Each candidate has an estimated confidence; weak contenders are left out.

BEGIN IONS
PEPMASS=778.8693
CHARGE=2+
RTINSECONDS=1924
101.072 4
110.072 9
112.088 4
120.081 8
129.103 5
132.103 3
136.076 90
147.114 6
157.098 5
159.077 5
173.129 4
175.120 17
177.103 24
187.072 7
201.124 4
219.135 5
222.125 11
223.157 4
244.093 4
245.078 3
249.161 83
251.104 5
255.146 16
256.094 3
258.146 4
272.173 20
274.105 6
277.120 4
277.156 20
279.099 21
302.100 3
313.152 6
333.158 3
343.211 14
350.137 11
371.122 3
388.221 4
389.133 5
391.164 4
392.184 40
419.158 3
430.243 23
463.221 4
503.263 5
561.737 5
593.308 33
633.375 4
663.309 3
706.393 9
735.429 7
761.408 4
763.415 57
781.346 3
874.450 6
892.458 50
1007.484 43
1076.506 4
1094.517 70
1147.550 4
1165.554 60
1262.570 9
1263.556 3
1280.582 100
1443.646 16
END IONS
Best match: IYDASDQ[Deamidated]GLYSAPR
Posterior probability: 99%
Theoretical neutral mass: 1555.7155 Da
Mass error: +5.5 ppm
Cleavages seen: 13 of 13
Protein: 3-mercaptopyruvate sulfurtransferase (MPST, P25325)
Precursor neutral mass: 1555.724 Da
Order not fixed by the main ion series: none
Peak identities:
175.120 y1
272.173 y2
343.211 y3
430.243 y4
593.308 y5
706.393 y6
763.415 y7
892.458 y8
1007.484 y9
1094.517 y10
1165.554 y11
1280.582 y12
1443.646 y13
277.156 b2
392.184 b3
463.221 b4
255.146 y2-17
874.450 y8-18
1076.506 y10-18
1147.550 y11-18
1262.570 y12-18
1263.556 y12-17
249.161 a2
159.077 internal AS
187.072 internal DA
245.078 internal DQ[Deamidated]
251.104 internal YS
256.094 internal DAS-18
274.105 internal DAS
279.099 internal YD
302.100 internal DQ[Deamidated]G
350.137 internal YDA
389.133 internal DASD
112.088 imm(R-17)
136.076 imm(Y)

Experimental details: The biological source of the sample is Homo sapiens. Fragmentation method: HCD.